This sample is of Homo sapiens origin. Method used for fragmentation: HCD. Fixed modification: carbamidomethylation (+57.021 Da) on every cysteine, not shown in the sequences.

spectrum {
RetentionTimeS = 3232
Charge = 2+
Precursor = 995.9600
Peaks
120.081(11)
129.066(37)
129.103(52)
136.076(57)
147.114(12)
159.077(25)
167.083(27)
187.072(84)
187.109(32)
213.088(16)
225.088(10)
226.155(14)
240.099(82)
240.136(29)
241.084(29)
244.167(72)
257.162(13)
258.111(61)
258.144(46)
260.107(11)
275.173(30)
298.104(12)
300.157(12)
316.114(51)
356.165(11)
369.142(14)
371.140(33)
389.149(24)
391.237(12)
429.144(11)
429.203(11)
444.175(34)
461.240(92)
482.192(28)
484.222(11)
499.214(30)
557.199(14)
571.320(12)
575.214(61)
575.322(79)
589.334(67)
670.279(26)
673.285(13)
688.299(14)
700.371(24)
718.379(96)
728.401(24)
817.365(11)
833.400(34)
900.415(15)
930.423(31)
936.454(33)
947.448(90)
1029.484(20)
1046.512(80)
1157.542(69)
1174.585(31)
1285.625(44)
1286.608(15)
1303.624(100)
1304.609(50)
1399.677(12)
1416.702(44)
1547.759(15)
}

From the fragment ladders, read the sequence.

Converting the precursor at m/z 995.9600 (2+) to neutral mass gives 1989.905 Da.

y series from the C-terminal end, starting value H2O + H+ (19.018):
y1 147.114: +128.096 = K
y2 275.173: +128.059 = Q
y? 461.240: +186.067 = a gap, perhaps W, or A + D, or E + G
y? 589.334: +128.094 = K
y? 718.379: +129.045 = E
y? 833.400: +115.021 = D
y? 947.448: +114.048 = N
y? 1046.512: +99.064 = V
y? 1174.585: +128.073 = Q
y? 1303.624: +129.039 = E
y? 1416.702: +113.078 = L/I
y? 1547.759: +131.057 = M
Subtract the last y ion from the whole peptide (MH+): 443.15 = unidentified residues

Beginning at a proton (1.007), read the b ions from the N-terminus:
b? 187.072: +186.065 = a gap, perhaps W, or A + D, or E + G
b? 316.114: +129.042 = E
b? 444.175: +128.061 = Q
b? 575.214: +131.039 = M
b? 688.299: +113.085 = L/I

The steps fix [gap 186.065]EQMLEQVNDEK[gap 186.067]QK, where a mass stands for residues that they leave open. L stands for leucine or isoleucine, which have the same mass.

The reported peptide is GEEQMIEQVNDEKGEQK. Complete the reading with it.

GE accounts for the 186.065 gap (calc. 186.064).
GE accounts for the 186.067 gap (calc. 186.064).
Total: 1989.895 Da calculated, 1989.905 Da from the precursor.

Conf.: 99%
Peak labels:
129.103  y1-18
147.114  y1
159.077  a2
187.072  b2
240.099  int. EQ-18
257.162  y2-18
258.111  int. EQ
258.144  y2-17
260.107  int. QM
275.173  y2
298.104  b3-18
316.114  b3
371.140  int. EQM-18
389.149  int. EQM
444.175  b4
461.240  y4
557.199  b5-18
571.320  y5-18
575.214  b5
589.334  y5
670.279  b6-18
688.299  b6
700.371  y6-18
718.379  y6
833.400  y7
930.423  y8-17
947.448  y8
1029.484  y9-17
1046.512  y9
1157.542  y10-17
1174.585  y10
1285.625  y11-18
1286.608  y11-17
1303.624  y11
1399.677  y12-17
1416.702  y12
1547.759  y13